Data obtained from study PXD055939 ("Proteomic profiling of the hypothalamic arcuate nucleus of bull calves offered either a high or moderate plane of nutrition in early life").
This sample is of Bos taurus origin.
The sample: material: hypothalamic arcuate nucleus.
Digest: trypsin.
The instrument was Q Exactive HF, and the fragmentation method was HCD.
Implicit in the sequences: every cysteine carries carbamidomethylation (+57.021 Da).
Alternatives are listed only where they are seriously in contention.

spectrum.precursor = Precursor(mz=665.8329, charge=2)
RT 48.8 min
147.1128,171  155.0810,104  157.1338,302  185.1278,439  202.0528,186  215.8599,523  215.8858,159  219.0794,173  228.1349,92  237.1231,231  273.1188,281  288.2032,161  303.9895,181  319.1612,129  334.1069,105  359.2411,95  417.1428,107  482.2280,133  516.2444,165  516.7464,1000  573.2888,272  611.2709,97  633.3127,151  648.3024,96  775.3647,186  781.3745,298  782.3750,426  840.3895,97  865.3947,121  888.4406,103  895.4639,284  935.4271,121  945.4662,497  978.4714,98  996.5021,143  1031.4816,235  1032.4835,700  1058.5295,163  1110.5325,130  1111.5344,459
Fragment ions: 288.2032 = y2, 775.3647 = y6, 888.4406 = y7, 945.4662 = y8, 273.1188 = b3, 781.3745 = b8-H2O, 782.3750 = b8-NH3
Candidates:
  SGQLGLQDEDLR	very likely, 90%
Mods: none
Calculated monoisotopic mass: 1329.6525 Da
Error: -0.9 ppm
Intensity explained: 21%
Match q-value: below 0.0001
Taxon: Bos taurus
Stretches of unproven order: S1-Q3, Q7-D10, L11-R12
Likely also present: AM[+15.9949]DTLGIEYGDK, charge 2, m/z 664.81; its peaks: 147.1128 = y1, 219.0794 = b2, 319.1612 = y3, 334.1069 = b3, 482.2280 = y4, 611.2709 = y5, 1110.5325 = y10